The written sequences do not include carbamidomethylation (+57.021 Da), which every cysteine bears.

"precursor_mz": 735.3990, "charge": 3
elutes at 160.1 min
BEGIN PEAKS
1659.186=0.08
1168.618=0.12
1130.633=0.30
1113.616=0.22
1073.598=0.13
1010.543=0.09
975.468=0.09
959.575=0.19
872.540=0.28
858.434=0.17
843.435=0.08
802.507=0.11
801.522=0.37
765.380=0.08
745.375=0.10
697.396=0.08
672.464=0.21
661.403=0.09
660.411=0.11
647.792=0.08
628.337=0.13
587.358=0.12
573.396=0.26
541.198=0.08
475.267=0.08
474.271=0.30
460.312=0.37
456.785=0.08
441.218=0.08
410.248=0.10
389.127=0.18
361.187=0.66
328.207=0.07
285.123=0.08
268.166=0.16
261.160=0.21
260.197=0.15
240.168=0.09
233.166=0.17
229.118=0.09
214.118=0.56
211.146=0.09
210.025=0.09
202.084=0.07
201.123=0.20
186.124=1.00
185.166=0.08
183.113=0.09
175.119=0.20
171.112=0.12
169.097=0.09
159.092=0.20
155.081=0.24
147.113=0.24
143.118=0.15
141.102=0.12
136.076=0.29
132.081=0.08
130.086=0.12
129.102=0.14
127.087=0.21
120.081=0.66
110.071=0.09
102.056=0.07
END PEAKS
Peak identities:
  147.113 y1
  260.197 y2
  460.312 y4
  573.396 y5
  672.464 y6
  872.540 y8
  959.575 y9
  1130.633 y11
  214.118 b2
  361.187 b3
  474.271 b4
  587.358 b5
  129.102 y1-H2O
  130.086 y1-NH3
  1113.616 y11-NH3
  186.124 a2
  183.113 int(IS-H2O)
  201.123 int(IS)
  202.084 int(NS)
  229.118 int(Q[Deamidated]V)
  233.166 int(FL-CO)
  261.160 int(FL)
  389.127 int(TDGD)
  120.081 imm F
Top hit: NVFLLTDGDVGNSAQ[Deamidated]VISLIK (98%)
Modified residues: deamidation on Q15
Molecular formula: C98H162N24O33
Monoisotopic mass: 2203.1736 Da
Bond coverage: 12 of 20
Order not shown by the fragments: N1-V2, T6-V10, G11-N12, A14-Q15, S18-L19

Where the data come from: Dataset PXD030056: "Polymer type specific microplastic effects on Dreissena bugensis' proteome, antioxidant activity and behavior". Sample source (organism): Dreissena rostriformis bugensis. Sample details: material: digestive gland. Protease used: trypsin. Which instrument? Q Exactive HF-X.